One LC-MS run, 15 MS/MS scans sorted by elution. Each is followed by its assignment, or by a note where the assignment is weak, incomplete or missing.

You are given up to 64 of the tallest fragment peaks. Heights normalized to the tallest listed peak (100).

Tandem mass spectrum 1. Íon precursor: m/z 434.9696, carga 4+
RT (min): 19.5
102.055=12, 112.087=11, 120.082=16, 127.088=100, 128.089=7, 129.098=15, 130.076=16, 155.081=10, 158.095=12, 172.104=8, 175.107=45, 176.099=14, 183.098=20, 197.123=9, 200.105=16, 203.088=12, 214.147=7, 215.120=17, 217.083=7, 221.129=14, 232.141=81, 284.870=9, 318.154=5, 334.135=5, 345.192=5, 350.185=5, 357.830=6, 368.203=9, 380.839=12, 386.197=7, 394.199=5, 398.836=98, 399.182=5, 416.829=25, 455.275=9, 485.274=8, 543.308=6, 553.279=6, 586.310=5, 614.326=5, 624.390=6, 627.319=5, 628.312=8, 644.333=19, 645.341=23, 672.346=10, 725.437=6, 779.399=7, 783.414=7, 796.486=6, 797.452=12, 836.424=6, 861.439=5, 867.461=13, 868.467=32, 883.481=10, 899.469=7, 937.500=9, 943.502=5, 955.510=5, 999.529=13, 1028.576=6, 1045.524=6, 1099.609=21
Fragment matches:
345.19,y5^2
836.42,y6
937.50,y7
386.20,b3
485.27,b4
614.33,b5
158.10,y1-17
543.31,y4-17
672.35,y5-17
553.28,y9-18^2
368.20,b3-18
102.06,immonium E
112.09,immonium R-17
120.08,immonium F
Suggested sequence: KQEVEADTFEQTRR - fairly high, 90%
Chemical formula: C72H117N23O27
Calculated mass: 1735.8489 Da
Error: +0.2 ppm
Species: Corynebacterium glutamicum

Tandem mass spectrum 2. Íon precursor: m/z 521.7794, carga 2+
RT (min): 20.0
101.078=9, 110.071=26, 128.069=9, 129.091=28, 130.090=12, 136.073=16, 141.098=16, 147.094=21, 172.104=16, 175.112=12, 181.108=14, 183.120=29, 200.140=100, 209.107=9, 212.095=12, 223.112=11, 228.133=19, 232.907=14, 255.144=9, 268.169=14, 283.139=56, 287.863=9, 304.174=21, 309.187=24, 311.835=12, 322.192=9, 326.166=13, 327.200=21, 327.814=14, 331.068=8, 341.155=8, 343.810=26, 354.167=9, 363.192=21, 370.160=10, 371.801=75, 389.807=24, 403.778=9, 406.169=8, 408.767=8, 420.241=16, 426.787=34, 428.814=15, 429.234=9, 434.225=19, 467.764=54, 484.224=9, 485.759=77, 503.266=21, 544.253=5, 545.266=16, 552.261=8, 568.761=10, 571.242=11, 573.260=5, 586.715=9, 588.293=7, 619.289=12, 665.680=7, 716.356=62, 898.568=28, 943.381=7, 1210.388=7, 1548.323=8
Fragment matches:
363.19,y3
434.23,y4
716.36,y7
228.13,b2
327.20,b3
545.27,y5-17
309.19,b3-18
200.14,a2
283.14,internal-PGQ
Suggested sequence: NLVPGQASEK - fairly high, 90%
Chemical formula: C44H75N13O16
Calculated mass: 1041.5455 Da
Error: -1.2 ppm
Species: Corynebacterium glutamicum

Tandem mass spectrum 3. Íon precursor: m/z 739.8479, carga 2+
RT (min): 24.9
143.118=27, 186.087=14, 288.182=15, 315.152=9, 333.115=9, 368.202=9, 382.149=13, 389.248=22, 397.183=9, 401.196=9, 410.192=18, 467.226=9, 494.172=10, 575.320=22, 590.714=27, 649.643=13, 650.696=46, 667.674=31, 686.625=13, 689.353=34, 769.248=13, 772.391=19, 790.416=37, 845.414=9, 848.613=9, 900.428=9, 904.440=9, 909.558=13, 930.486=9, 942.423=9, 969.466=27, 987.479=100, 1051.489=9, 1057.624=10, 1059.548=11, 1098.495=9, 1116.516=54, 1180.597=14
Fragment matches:
389.25,y3
575.32,y5
689.35,y6
790.42,y7
1051.49,y10
186.09,b3
772.39,y7-18
467.23,b6-18
Suggested sequence: AGGLEGGM[Oxidation]TNGETLR - fairly high, 90%
Chemical formula: C58H99N19O24S
Calculated mass: 1477.6831 Da
Error: -1.3 ppm
Species: Corynebacterium glutamicum

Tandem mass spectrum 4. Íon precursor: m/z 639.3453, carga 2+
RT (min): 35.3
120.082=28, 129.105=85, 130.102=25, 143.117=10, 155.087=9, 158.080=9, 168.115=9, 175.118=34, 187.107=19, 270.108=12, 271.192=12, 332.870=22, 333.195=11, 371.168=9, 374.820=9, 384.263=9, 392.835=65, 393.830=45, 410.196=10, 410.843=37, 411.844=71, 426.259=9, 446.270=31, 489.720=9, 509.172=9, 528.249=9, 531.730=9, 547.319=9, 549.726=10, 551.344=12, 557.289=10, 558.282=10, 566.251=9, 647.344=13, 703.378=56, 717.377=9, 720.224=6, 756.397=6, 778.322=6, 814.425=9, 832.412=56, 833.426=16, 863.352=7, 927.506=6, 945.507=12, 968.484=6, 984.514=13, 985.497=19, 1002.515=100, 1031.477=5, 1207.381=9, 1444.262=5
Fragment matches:
175.12,y1
945.51,y9
1002.52,y10
333.20,b3
446.27,b4
703.38,b7
832.41,b8
927.51,y9-18
984.51,y10-18
985.50,y10-17
557.29,y11-17^2
558.28,b5-17
814.43,b8-18
120.08,immonium F
Suggested sequence: FKGIEGAEGTLR - high, 99%
Chemical formula: C56H92N16O18
Calculated mass: 1276.6776 Da
Error: -1.2 ppm
Species: Corynebacterium glutamicum

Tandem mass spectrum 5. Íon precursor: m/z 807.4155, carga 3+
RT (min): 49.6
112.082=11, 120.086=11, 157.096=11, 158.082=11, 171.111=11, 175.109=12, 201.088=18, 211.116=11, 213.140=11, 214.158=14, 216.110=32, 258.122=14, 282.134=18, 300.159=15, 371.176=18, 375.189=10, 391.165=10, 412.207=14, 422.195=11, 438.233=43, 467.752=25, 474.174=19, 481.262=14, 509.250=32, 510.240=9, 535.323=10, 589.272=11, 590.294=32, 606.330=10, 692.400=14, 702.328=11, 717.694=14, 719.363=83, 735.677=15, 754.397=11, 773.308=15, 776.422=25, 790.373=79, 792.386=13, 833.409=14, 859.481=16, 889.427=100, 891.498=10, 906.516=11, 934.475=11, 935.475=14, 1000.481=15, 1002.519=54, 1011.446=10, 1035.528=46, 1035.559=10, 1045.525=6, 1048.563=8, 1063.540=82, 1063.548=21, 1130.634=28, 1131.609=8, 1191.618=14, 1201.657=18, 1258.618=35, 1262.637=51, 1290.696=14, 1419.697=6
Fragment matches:
590.29,y5
790.37,y7
889.43,y8
1002.52,y9
1258.62,y12
509.25,b5
776.42,b8
934.48,b10
467.75,b10^2
1063.54,b11
1045.53,b11-18
481.26,a5
1035.53,a11
Suggested sequence: SGHRAPLGTGEVGAQLVAESQEAR - fairly high, 90%
Chemical formula: C100H166N34O36
Calculated mass: 2419.2204 Da
Error: +1.8 ppm
Species: Corynebacterium glutamicum

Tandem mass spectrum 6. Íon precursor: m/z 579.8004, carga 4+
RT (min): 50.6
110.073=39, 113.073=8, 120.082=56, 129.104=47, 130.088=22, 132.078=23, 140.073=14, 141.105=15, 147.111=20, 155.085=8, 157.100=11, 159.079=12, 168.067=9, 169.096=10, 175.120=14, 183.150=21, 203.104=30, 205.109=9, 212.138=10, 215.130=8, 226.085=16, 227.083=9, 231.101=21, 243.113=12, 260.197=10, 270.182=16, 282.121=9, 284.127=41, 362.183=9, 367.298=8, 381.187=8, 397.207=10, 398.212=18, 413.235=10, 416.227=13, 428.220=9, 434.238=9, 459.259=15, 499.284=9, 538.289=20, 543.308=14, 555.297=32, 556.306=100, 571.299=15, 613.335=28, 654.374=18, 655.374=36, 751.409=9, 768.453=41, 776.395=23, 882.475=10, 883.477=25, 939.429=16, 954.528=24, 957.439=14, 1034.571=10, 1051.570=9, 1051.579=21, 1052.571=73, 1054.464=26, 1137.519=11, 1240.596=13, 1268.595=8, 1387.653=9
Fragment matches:
147.11,y1
260.20,y2
398.21,y11^3
159.08,b2
434.24,b4
571.30,b5
130.09,y1-17
416.23,b4-18
110.07,immonium H
120.08,immonium F
Suggested sequence: GTKFHPGENVGRGGDDTLFALK - fairly high, 90%
Chemical formula: C102H158N30O32
Calculated mass: 2315.1658 Da
Error: +2.9 ppm
Species: Corynebacterium glutamicum

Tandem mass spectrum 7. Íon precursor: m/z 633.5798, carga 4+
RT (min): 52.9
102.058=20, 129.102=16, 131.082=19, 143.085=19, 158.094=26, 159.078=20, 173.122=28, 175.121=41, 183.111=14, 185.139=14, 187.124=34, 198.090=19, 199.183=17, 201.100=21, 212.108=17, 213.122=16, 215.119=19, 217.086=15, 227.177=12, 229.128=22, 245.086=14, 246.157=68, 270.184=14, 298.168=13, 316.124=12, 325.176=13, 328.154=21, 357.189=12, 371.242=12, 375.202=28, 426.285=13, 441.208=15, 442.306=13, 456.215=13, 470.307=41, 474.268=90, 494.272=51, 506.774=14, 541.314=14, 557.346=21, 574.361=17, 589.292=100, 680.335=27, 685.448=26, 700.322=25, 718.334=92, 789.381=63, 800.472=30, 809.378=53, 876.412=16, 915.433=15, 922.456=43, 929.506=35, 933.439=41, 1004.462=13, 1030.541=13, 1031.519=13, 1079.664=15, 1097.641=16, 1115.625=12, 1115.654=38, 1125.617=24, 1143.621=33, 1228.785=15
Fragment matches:
175.12,y1
246.16,y2
375.20,y3
474.27,y4
589.29,y5
718.33,y6
789.38,y7
876.41,y8
933.44,y9
1004.46,y10
1031.52,y20^2
371.24,b3
470.31,b4
557.35,b5
685.45,b6
800.47,b7
929.51,b8
1030.54,b9
1143.62,b10
158.09,y1-17
229.13,y2-17
357.19,y3-18
700.32,y6-18
915.43,y9-18
506.77,b9-18^2
1125.62,b10-18
1115.65,a10
131.08,internal-SA-28
159.08,internal-SA
199.18,internal-II-28
227.18,internal-II
Suggested sequence: RITVSKDETIIVDGAGSAEDVEAR - high, 99%
Chemical formula: C105H179N31O41
Calculated mass: 2530.2875 Da
Error: +1.0 ppm
Species: Corynebacterium glutamicum

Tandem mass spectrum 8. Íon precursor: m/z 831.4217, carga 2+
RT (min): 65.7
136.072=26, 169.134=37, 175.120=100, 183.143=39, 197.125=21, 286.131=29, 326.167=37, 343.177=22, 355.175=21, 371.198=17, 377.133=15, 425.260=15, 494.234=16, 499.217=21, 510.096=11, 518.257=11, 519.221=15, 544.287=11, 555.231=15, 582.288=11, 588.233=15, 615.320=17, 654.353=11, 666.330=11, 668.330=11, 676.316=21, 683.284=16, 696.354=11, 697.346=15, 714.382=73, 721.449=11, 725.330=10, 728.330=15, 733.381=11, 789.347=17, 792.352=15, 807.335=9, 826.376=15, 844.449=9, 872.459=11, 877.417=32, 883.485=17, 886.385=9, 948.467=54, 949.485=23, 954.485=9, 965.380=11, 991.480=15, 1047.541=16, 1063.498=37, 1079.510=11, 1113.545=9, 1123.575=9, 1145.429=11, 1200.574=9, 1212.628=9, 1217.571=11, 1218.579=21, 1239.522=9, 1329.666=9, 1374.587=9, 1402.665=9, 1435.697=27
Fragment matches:
175.12,y1
518.26,y4
714.38,y6
1063.50,y9
1435.70,y13
948.47,b9
371.20,y3-18
697.35,y6-17
696.35,b7-18
Suggested sequence: ILDSGLDAYPVEVDR - fairly high, 90%
Chemical formula: C73H116N18O26
Calculated mass: 1660.8308 Da
Error: -1.2 ppm
Species: Corynebacterium glutamicum

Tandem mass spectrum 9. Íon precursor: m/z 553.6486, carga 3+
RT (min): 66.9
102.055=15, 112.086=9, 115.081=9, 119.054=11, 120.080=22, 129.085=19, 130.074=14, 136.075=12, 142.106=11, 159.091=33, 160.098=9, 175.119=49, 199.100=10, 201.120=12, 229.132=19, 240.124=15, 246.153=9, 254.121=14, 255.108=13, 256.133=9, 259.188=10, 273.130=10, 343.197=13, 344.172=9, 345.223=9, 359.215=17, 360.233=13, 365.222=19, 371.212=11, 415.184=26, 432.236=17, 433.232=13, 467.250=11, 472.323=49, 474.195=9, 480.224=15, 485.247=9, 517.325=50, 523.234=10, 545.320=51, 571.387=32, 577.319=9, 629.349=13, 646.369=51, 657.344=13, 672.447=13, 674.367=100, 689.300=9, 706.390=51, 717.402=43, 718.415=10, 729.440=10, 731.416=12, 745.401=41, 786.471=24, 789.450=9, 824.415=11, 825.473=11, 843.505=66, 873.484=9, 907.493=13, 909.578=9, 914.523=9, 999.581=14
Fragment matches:
175.12,y1
246.15,y2
472.32,y4
571.39,y5
672.45,y6
843.51,y9
432.24,b4
545.32,b5
674.37,b6
745.40,b7
229.13,y2-17
657.34,b6-17
485.25,b11-18^2
517.33,a5
646.37,a6
717.40,a7
102.06,immonium E
112.09,immonium R-17
120.08,immonium F
Suggested sequence: RAGFLEAAGGGTVLLAR - high, 99%
Chemical formula: C73H123N23O21
Calculated mass: 1657.9264 Da
Error: -1.5 ppm
Species: Corynebacterium glutamicum

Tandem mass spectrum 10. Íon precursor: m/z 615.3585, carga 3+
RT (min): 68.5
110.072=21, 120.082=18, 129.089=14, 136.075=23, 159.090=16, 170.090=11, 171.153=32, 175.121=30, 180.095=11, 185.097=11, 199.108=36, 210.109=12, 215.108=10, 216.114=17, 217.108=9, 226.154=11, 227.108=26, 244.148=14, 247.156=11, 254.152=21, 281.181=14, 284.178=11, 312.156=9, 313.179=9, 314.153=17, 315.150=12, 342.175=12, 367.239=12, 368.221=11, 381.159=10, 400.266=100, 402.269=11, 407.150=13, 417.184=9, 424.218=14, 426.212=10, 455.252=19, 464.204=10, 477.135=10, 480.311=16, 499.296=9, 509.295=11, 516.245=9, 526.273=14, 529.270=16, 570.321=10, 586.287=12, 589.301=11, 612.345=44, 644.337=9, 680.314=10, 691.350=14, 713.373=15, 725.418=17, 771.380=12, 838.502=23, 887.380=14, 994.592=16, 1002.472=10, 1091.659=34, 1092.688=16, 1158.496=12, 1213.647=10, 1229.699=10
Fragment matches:
175.12,y1
400.27,y3
612.35,y5
725.42,y6
838.50,y7
994.59,y9
1091.66,y10
171.15,a2
Suggested sequence: VVQSPELPGVILPDPKR - fairly high, 90%
Chemical formula: C84H142N22O24
Calculated mass: 1843.0567 Da
Error: -1.7 ppm
Species: Corynebacterium glutamicum

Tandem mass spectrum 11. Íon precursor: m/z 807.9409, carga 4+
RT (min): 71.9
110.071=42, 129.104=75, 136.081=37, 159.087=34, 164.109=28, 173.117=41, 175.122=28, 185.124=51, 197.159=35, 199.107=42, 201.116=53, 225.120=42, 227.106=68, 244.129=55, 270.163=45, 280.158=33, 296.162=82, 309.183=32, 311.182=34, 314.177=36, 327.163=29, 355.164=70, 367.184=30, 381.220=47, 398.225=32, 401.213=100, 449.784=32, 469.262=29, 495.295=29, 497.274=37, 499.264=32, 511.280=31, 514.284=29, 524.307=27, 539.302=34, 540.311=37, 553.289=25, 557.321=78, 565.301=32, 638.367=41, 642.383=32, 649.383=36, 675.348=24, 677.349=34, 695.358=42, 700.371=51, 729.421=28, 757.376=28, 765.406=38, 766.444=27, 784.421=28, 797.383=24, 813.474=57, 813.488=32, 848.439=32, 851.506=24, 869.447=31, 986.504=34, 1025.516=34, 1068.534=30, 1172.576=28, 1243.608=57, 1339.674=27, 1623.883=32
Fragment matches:
175.12,y1
401.21,y3
557.32,y4
986.50,y9
700.37,y14^2
642.38,b6
539.30,y4-18
797.38,y7-17
1068.53,y10-17
110.07,immonium H
Suggested sequence: KLSLAEIGVAPEQVGLSHAATAVTAAADRPER - low, 60%

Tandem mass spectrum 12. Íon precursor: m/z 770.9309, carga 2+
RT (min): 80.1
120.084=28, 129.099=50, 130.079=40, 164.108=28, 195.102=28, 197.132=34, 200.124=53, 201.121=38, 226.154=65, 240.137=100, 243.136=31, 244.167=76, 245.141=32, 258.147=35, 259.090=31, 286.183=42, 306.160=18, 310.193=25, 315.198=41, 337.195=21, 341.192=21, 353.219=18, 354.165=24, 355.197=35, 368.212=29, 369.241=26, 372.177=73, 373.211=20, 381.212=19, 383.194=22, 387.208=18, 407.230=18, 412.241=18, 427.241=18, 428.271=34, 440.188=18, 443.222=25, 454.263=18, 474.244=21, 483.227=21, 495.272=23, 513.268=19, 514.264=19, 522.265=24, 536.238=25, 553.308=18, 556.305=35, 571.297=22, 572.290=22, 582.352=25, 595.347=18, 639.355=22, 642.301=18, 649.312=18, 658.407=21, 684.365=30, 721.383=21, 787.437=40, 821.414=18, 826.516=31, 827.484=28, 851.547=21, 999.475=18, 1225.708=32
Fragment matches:
244.17,y2
315.20,y3
258.15,b3
226.15,y2-18
240.14,b3-18
Suggested sequence: GSLATLAQLEELAPK - low, 60%

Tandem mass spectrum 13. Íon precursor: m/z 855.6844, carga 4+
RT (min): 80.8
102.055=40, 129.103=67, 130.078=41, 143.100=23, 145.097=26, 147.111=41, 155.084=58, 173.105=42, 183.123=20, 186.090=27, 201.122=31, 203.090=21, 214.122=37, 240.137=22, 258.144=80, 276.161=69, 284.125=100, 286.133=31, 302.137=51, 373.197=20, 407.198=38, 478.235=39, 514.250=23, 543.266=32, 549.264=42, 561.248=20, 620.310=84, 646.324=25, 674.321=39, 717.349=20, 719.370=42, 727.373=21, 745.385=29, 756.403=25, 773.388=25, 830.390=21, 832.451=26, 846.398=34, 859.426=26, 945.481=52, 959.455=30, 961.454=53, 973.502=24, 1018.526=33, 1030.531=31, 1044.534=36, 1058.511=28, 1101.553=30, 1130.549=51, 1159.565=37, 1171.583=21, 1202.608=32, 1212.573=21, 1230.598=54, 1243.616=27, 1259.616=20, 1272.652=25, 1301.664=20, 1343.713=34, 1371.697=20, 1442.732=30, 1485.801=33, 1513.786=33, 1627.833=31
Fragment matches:
147.11,y1
276.16,y2
407.20,y3
478.24,y4
549.26,y5
620.31,y6
719.37,y7
832.45,y8
1018.53,y10
945.48,y18^2
302.14,b3
961.45,b9
1259.62,b12
129.10,y1-18
258.14,y2-18
1442.73,y14-18
155.08,b2-18
284.13,b3-18
145.10,a2
102.06,immonium E
Suggested sequence: ATEVSDTKEIANVATVSSRDEVVGEIVAAAMEK - fairly high, 90%
Chemical formula: C143H243N39O55S
Calculated mass: 3418.7137 Da
Error: -1.5 ppm
Species: Corynebacterium glutamicum

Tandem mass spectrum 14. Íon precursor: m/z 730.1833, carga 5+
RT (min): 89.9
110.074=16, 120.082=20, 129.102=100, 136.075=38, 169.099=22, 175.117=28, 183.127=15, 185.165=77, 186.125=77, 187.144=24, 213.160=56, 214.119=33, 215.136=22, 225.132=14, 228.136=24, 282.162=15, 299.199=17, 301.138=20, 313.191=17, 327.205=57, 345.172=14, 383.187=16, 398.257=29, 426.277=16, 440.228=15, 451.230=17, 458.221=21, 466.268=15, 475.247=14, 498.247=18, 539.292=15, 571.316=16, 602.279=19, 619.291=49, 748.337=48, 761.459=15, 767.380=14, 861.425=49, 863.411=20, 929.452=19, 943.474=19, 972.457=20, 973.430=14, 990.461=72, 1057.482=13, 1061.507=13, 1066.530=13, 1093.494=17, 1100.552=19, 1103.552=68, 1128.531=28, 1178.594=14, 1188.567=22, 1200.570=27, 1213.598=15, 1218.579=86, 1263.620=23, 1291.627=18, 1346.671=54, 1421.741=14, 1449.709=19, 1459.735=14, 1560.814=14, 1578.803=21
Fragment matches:
175.12,y1
475.25,y3
619.29,y5
748.34,y6
861.43,y7
990.46,y8
1103.55,y9
1218.58,y10
1346.67,y11
1459.74,y12
1560.81,y13
213.16,b2
327.21,b3
426.28,b4
458.22,y3-17
602.28,y5-17
972.46,y8-18
973.43,y8-17
1200.57,y10-18
185.17,a2
186.13,internal-NV-28
214.12,internal-NV
228.14,internal-LN
110.07,immonium H
136.08,immonium Y
Suggested sequence: VLNVIGVGETLEAARDNAYTTIKDIELEGSHYR - fairly high, 90%
Chemical formula: C159H256N44O54
Calculated mass: 3645.8639 Da
Error: +4.5 ppm
Species: Corynebacterium glutamicum

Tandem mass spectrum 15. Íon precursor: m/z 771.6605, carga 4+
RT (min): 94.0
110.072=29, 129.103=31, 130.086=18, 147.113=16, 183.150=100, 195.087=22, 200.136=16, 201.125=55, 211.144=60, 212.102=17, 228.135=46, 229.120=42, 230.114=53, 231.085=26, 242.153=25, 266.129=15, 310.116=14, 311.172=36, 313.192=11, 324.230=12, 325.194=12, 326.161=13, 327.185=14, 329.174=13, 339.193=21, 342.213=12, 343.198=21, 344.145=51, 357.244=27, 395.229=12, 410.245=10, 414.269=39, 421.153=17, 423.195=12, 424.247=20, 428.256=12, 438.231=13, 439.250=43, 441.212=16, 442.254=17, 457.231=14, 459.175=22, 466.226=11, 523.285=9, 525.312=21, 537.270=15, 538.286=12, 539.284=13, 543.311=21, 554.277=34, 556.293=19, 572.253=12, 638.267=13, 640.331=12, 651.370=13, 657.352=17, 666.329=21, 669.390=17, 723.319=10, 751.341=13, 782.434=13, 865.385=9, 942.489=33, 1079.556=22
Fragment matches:
147.11,y1
357.24,y3
414.27,y4
543.31,y5
657.35,y6
942.49,y9
1079.56,y10
228.14,b3
428.26,b5
669.39,b7
129.10,y1-18
130.09,y1-17
525.31,y5-18
640.33,y6-17
410.25,b5-18
539.28,b6-17
651.37,b7-18
200.14,a3
310.12,internal-HGD
324.23,internal-LLP
343.20,internal-TQL
344.15,internal-LDD
423.20,internal-HGDL
457.23,internal-LLDD
554.28,internal-PLLDD
110.07,immonium H
Suggested sequence: AGVVTQLLPLLDDLDLAEQHGDLNEGPLK - fairly high, 90%
Chemical formula: C136H223N35O46
Calculated mass: 3082.6186 Da
Error: -1.9 ppm
Species: Corynebacterium glutamicum

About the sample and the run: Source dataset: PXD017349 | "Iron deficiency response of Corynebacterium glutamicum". Derived from Corynebacterium glutamicum ATCC 13032. The study examines how the soil bacterium Corynebacterium glutamicum adjusts its proteome to iron limitation during growth in glucose minimal medium. Wild-type cells were grown with regular (36 µM) or low (1 µM) iron in biological triplicates, with technical replicates, and harvested in late exponential phase. They were analysed by shotgun nanoLC-MS/MS and SWATH-MS quantification. Sample details: strain: ATCC 13032; genotype: wild type; material: cells; medium: glucose minimal medium; time: late exponential phase; treatment: regular iron; dose: 36 µM iron. Digestion protease: trypsin. Acquisition was done on TripleTOF 6600.